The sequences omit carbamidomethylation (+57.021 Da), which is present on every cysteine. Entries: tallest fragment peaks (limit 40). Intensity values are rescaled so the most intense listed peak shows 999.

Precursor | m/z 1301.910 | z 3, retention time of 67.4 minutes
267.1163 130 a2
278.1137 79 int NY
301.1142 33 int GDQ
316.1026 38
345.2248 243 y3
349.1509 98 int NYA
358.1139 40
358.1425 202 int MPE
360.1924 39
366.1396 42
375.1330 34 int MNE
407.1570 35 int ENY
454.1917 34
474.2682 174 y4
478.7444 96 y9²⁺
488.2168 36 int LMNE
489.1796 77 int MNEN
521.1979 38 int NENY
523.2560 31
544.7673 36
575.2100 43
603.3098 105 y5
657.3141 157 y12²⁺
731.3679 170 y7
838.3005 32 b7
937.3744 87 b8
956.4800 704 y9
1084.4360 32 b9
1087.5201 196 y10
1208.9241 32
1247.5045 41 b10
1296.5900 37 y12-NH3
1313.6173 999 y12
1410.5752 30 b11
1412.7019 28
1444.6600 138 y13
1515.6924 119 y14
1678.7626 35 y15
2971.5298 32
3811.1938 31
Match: MYGDQENVFYYLTLMNENYAMPEMPQGAEEGIR
Chance of being right: 0.90
Other possibilities: none close
PTMs: none
Molecular formula: C171H251N41O56S4
Bond coverage: 15 of 32
Observed mass: 3902.708 Da

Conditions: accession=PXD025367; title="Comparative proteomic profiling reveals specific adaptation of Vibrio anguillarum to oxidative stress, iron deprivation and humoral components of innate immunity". This one is from Vibrio anguillarum. The protease used was trypsin. Fragment spectra were generated by HCD and measured on Q Exactive.